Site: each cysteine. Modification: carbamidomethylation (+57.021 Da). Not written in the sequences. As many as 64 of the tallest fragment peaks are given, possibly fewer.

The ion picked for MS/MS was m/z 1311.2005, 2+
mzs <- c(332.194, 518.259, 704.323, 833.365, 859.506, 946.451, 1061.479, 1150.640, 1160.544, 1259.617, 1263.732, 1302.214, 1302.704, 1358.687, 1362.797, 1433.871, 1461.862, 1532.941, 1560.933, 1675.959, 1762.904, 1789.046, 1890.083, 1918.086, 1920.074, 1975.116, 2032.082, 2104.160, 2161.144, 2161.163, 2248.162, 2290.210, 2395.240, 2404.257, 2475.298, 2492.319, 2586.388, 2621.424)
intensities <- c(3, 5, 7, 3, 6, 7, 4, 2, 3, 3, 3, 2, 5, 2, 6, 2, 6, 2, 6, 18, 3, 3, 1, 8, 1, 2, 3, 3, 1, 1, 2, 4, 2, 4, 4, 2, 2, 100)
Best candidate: ILFSELRPGHIVVVDIEGEGENAK
Probability correct: 0.99
Other possibilities: none
PTMs: none; Theoretical neutral mass: 2620.3861 Da; Precursor error: +0.1 ppm; Matched intensity: 54%; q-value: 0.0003; From protein: ATP-dependent Clp protease ATP-binding subunit ClpC1 (clpC4, A0ABY3Z1N9); Location: 786-809; Measured neutral mass: 2620.386 Da
Labelled peaks:
1675.959 → b15
1918.086 → b17
946.451 → y9
704.323 → y7
1461.862 → b13
1560.933 → b14
859.506 → b7
1362.797 → b12
518.259 → y5
1061.479 → y10
2475.298 → b23
2404.257 → b22
2290.210 → b21
1762.904 → y17
1789.046 → b16
2104.160 → b19
1263.732 → b11
332.194 → y3
1160.544 → y11
2032.082 → y19
833.365 → y8
1259.617 → y12
1975.116 → b18
2395.240 → y22
1532.941 → a14
1433.871 → a13
1358.687 → y13
1150.640 → b10
2248.162 → y21
1890.083 → a17
2161.163 → b20
2161.144 → y20

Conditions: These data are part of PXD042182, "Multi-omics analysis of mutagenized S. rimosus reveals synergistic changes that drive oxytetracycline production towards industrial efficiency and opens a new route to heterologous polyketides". This one is from Streptomyces rimosus subsp. rimosus. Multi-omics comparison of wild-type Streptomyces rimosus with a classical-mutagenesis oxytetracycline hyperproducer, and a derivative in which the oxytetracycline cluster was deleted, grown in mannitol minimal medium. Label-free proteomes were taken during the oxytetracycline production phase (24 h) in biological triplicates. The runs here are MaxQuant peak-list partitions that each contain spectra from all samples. Recorded for this sample: material: cells. The peptides result from digestion with trypsin. Instrument | Q Exactive HF. Fragment peaks have been charge-reduced to 1+ wherever their charge could be determined.